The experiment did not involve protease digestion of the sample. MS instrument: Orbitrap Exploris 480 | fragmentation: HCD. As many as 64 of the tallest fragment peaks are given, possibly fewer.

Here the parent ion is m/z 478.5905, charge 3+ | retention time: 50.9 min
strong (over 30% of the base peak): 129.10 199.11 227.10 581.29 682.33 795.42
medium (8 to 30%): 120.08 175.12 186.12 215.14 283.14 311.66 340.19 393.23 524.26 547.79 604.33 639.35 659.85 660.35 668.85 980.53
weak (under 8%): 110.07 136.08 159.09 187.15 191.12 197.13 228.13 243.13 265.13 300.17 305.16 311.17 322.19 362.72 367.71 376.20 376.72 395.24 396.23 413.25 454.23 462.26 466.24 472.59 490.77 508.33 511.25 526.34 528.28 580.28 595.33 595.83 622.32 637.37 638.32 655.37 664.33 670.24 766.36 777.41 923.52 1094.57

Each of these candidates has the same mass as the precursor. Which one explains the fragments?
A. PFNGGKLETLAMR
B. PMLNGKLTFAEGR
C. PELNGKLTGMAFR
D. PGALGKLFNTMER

C, PELNGKLTGMAFR. b and y ions matched: 3 for A, 2 for B, 21 for C and 3 for D.

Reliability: secure, 99%
Fragment assignments:
y1: 175.12
y2: 322.19
y3: 393.23
y4: 524.26
y5: 581.29
y6: 682.33
y7: 795.42
y8: 923.52
y8^2+: 462.26
y9: 980.53
y9^2+: 490.77
y10: 1094.57
y10^2+: 547.79
y11^2+: 604.33
y12^2+: 668.85
b2: 227.10
b3: 340.19
b4: 454.23
b5: 511.25
b6: 639.35
b7^2+: 376.72
y2-NH3: 305.16
y3-NH3: 376.20
y6-H2O: 664.33
y7-H2O: 777.41
y11-H2O^2+: 595.33
y12-H2O^2+: 659.85
y12-NH3^2+: 660.35
b6-NH3: 622.32
b6-H2O^2+: 311.17
b6-NH3^2+: 311.66
b7-H2O^2+: 367.71
a2: 199.11
p-H2O^3+: 472.59
GK internal: 186.12
LT-CO internal: 187.15
LT-H2O internal: 197.13
LT internal: 215.14
LN internal: 228.13
EL internal: 243.13
NGK internal: 300.17
LNGK internal: 413.25
imm(F): 120.08
y11-H2O^2+ M+1: 595.83